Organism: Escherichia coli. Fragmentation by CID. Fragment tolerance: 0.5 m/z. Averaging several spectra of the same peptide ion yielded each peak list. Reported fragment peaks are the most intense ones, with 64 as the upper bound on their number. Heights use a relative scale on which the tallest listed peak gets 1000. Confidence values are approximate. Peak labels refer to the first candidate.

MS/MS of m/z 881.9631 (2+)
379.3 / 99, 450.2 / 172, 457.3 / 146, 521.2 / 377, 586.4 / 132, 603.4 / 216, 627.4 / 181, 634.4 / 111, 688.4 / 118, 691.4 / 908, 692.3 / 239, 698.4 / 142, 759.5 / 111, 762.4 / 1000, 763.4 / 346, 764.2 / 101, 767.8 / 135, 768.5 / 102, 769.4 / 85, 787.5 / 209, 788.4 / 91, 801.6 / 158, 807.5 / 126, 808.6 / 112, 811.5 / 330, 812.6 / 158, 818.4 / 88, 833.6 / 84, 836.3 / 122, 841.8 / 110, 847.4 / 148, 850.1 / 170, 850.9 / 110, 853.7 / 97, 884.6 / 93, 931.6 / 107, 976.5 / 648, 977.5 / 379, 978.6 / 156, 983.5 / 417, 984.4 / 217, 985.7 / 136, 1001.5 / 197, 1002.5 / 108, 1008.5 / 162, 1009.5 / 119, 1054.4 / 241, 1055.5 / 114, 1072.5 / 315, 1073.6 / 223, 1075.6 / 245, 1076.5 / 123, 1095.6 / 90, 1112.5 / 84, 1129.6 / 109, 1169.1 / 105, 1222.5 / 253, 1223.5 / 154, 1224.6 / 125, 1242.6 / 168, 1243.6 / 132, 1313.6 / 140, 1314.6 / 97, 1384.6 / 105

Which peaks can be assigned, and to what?
y(3)+ 379.3; y(4)+ 450.2; y(5)+ 521.2; y(6)+ 634.4; y(7)+ 691.4; y(8)+ 762.4; y(10)+ 976.5; y(11)+ 1075.6; y(12)+ 1222.5; b(6)+ 688.4; b(7)+ 787.5; b(9)+ 1001.5; b(10)+ 1072.5; b(11)+ 1129.6; b(12)+ 1242.6; b(13)+ 1313.6; b(14)+ 1384.6; b(9)-H2O+ 983.5; b(11)-NH3+ 1112.5; y(7)+ isotope 692.3; y(8)+ isotope 763.4; b(7)+ isotope 788.4; y(10)+ isotope 977.5; b(9)-H2O+ isotope 984.4; b(9)+ isotope 1002.5; b(10)+ isotope 1073.6; y(11)+ isotope 1076.5; y(12)+ isotope 1223.5; b(12)+ isotope 1243.6; b(13)+ isotope 1314.6

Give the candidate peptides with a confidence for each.
VEQALM[Oxidation]VTIAGIAAGM[Oxidation]R (99%)

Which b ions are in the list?
b6, b7, b9, b10, b11, b12, b13 and b14.